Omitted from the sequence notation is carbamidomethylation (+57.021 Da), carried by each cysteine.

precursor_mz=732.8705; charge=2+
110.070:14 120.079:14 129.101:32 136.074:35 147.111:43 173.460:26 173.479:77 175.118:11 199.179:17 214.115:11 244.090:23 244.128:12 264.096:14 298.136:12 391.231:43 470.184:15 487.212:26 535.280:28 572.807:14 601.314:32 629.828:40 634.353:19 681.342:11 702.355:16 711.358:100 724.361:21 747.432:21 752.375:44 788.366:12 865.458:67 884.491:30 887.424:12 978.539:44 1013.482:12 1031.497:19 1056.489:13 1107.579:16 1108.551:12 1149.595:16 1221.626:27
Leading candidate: [+43.0058]-YGGPYHIVGSPFK
Assignment confidence: more likely than not
Neutral mass: 1463.726 Da
Matched peaks:
ion	m/z
immonium H	110.070
immonium F	120.079
y(1)-H2O	129.101
immonium Y	136.074
y(1)	147.111
int VGS	244.128
b(2)	264.096
y(3)	391.231
y(5)	535.280
y(10)++	572.807
y(11)++	601.314
y(12)++	629.828
y(6)	634.353
y(7)	747.432
y(8)	884.491
b(10)-H2O	1056.489

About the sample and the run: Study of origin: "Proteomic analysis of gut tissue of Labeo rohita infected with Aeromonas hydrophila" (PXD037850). The sample was obtained from Labeo rohita. Conditions of this sample: material: intestine tissue; treatment: vehicle (PBS injection); time: 48 hours post infection. The protease here was trypsin. Note that the data were acquired on Orbitrap Fusion with HCD fragmentation.